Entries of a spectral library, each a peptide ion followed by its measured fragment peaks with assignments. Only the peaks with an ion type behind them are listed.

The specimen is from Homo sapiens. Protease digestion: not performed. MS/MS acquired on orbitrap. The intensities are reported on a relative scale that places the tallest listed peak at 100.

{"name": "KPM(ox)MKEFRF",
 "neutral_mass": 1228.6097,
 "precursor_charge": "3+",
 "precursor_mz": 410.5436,
 "peaks": [[120.0812,100,"imm F"],[304.1779,2,"y2-H2O"],[322.1886,7,"y2"],[469.2579,16,"y3"],[580.2892,2,"y4-H2O"],[598.3000,22,"y4"],[726.3958,18,"y5"],[857.4370,28,"y6"],[940.4718,17,"y7-CH4SO"],[1004.4750,7,"y7"],[1101.5270,13,"y8"]]}
Est. probability: 0.95

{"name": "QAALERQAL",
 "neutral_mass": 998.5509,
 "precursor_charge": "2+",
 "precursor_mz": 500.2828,
 "peaks": [[132.1023,21,"y1"],[182.0928,19,"b2-H2O"],[185.1291,4,"y2-H2O"],[200.1035,9,"b2"],[203.1398,4,"y2"],[253.1308,6,"b3-H2O"],[254.1144,5,"b3-NH3"],[271.1406,4,"b3"],[326.1840,4,"b6-H2O^2+"],[390.2142,4,"b7-H2O^2+"],[414.2107,3,"internal-ERQ"],[470.2733,11,"y4-NH3"],[487.2998,21,"y4"],[598.3320,10,"y5-H2O"],[599.3172,8,"y5-NH3"],[616.3429,50,"y5"],[641.3753,3,"a6"],[651.3608,3,"b6-H2O"],[652.3430,13,"b6-NH3"],[669.3676,11,"b6"],[712.4029,3,"y6-NH3"],[729.4276,46,"y6"],[780.3992,12,"b7-NH3"],[783.4388,4,"y7-NH3"],[800.4647,100,"y7"],[850.4539,6,"b8-H2O"],[851.4380,8,"b8-NH3"],[868.4655,17,"b8"],[871.5020,26,"y8"]]}
Est. probability: 0.99

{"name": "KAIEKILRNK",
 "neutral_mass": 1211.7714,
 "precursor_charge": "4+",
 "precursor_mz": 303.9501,
 "peaks": [[84.0450,5,"imm E-H2O"],[84.0814,100,"imm K-NH3"],[86.0970,41,"imm L/I"],[129.1026,38,"y1-H2O"],[130.0866,8,"y1-NH3"],[147.1132,6,"y1"],[183.1131,9,"b2-NH3"],[417.2575,5,"y3"],[425.2391,3,"b4-NH3"],[507.3282,4,"y8^2+"],[530.3437,30,"y4"],[643.4246,21,"y5"],[771.5198,6,"y6"],[882.5536,20,"y7-H2O"],[900.5616,10,"y7"],[1084.6833,15,"y9"]]}
Est. probability: 0.99

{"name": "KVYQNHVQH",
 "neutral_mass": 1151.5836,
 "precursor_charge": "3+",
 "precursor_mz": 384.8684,
 "peaks": [[84.0450,5,"imm Q-NH3"],[84.0814,100,"imm K-NH3"],[110.0717,43,"imm H"],[136.0757,20,"imm Y"],[156.0769,38,"y1"],[211.1443,4,"b2-NH3"],[267.1089,6,"y2-NH3"],[284.1357,4,"y2"],[373.1722,5,"y6-NH3^2+"],[383.2035,7,"y3"],[454.7039,4,"y7-NH3^2+"],[479.2362,4,"internal-QNHV"],[520.2617,9,"y4"],[617.2796,3,"y5-NH3"],[634.3051,6,"y5"],[745.3358,4,"y6-NH3"],[762.3667,3,"y6"],[925.4198,36,"y7"],[1007.4675,9,"y8-NH3"],[1024.4929,18,"y8"]]}
Est. probability: 0.99